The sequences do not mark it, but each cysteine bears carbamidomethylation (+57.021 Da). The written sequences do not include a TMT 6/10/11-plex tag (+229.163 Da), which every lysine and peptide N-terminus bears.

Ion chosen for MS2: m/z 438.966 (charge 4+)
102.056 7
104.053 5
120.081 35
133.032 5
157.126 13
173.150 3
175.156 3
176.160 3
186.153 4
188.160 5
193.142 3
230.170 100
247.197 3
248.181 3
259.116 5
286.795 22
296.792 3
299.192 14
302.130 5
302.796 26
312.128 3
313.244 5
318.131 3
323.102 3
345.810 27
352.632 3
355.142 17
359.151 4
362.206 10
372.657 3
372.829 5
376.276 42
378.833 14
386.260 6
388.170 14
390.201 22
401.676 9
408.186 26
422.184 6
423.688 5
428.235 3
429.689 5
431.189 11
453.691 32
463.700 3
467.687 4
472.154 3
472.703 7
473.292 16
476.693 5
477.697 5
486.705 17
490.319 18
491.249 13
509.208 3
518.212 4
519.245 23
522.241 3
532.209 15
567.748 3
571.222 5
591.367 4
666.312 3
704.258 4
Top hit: CEFVMEVTNK and a calcium ion in place of two protons (+37.947 Da), position not fixed by the fragments
Conf.: probable
Source protein: UTP--glucose-1-phosphate uridylyltransferase (Ugp2, Q91ZJ5)
Position in protein: 276-285
Organism: Mus musculus
Observed mass: 1751.835 Da
Annotation: 230.170 = whole tag, 376.276 = y1, 120.081 = F immonium, 390.201 = b1, 490.319 = y2, 473.292 = y2-NH3, 362.206 = a1, 102.056 = E immonium, 104.053 = M immonium, 591.367 = y3, 704.258 = b3

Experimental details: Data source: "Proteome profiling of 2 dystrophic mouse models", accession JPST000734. Source organism: Mus musculus. Proteome profiling of tibialis anterior muscle from wild-type C57BL/6 mice and two dystrophin-deficient Duchenne muscular dystrophy models (mdx and mdx52) at three ages, with three mice per group. Each age was analysed as one TMT10 set containing all three genotypes, then fractionated by peptide isoelectric focusing. Recorded for this sample: strain: C57BL/6 background; material: tibialis anterior muscle; health: mixed: healthy and Duchenne muscular dystrophy models; multiplexed genotypes: wild type, mdx, mdx52 (3 mice each); fraction: IEF fraction 47. Enzymatic digestion was performed using trypsin. Setup: Q Exactive, HCD.